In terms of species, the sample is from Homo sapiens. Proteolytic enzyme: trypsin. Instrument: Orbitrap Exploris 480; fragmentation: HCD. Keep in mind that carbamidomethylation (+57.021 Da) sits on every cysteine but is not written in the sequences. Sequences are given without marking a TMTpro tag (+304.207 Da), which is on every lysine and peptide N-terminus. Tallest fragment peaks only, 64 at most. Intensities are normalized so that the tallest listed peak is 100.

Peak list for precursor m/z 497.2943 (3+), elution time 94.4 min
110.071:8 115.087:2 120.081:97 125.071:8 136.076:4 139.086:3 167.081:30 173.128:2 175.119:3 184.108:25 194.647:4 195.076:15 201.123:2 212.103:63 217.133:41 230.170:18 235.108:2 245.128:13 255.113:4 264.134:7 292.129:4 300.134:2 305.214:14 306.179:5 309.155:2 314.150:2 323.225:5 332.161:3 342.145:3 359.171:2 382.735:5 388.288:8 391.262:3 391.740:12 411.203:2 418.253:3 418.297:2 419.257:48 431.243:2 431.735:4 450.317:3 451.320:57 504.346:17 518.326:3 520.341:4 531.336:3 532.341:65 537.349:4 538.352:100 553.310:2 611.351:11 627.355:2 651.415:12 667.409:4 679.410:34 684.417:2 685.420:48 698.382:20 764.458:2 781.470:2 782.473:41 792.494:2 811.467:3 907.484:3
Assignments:
  451.320 y1
  611.351 y2
  306.179 y2++
  698.382 y3
  811.467 y4
  419.257 b1
  532.341 b2
  679.410 b3
  792.494 b4
  391.262 a1
  504.346 a2
  651.415 a3
  173.128 internal IS-CO
  201.123 internal IS
  120.081 F immonium
  305.214 intact tag
Hits:
* NLFISCK - 0.99
Molecular formula: C55[13C]14H114N12[15N]4O17S | Mass error: -0.6 ppm | Explained intensity: 42% | Backbone bonds with an ion: 6 of 6 | Protein match: Lamina-associated polypeptide 2, isoform alpha (TMPO, P42166) | Location: 275-281 | Protein's organism: Homo sapiens | Residues the ladder does not order: none